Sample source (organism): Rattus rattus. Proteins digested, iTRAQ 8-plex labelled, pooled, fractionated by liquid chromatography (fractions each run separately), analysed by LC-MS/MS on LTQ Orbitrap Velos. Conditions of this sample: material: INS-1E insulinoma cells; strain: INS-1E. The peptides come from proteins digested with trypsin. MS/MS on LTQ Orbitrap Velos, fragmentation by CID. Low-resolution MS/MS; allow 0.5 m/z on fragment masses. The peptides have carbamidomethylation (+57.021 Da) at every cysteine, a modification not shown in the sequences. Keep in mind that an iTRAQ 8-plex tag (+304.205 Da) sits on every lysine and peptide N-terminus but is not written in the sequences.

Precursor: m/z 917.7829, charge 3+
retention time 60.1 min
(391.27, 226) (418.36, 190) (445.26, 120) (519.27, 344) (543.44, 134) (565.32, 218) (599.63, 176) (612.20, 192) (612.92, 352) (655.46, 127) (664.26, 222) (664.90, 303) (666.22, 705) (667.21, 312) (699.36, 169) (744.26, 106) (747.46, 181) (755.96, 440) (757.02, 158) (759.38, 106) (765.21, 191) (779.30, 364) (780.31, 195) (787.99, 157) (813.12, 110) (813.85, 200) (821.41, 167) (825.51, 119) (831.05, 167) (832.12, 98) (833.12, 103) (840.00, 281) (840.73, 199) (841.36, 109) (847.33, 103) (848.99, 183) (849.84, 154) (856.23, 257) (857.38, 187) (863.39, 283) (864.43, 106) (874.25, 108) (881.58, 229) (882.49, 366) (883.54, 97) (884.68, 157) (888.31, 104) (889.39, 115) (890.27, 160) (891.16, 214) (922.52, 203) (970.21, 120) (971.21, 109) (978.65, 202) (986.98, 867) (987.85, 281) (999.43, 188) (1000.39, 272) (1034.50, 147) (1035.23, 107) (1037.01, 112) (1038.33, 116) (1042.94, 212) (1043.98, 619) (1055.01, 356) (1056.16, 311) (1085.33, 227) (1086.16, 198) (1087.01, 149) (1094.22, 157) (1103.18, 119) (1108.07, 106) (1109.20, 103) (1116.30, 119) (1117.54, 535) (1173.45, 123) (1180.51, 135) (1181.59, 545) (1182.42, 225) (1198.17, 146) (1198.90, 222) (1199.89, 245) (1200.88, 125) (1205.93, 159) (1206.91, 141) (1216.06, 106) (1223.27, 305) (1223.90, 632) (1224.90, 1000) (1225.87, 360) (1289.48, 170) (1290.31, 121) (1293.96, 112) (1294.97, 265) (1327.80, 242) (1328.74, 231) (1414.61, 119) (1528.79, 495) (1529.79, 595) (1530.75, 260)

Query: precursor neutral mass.
By the relation M = (m/z − 1.00728) × 3, M is 2750.327 Da.

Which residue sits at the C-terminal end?
That is arginine (R).

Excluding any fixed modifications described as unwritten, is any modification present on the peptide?
Yes. Modification list: oxidation on M2.

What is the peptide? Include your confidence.
#1 LM[Oxidation]YQNDLESNPAFEIFQSER, probability 90%

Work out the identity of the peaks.
391.27 y3 | 418.36 b1 | 519.27 y4 | 565.32 b2 | 612.20 y10 2+ | 666.22 y5 | 667.21 y5 isotope | 755.96 b10-H2O 2+ | 779.30 y6 | 780.31 y6 isotope | 848.99 b12 2+ | 922.52 b13 2+ | 986.98 b14 2+ | 1043.98 b15 2+ | 1094.22 y18 2+ | 1117.54 b16 2+ | 1224.90 b18 2+ | 1327.80 b8 | 1328.74 b8 isotope | 1414.61 b9 | 1528.79 b10

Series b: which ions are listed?
b1, b2, b8, b9, b10, b12, b13, b14, b15, b16 and b18.

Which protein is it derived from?
Schlafen family member 13 (Slfn13, Q5U311, Rattus norvegicus), residues 175 to 194; the same sequence is also encoded elsewhere (other genes: 1).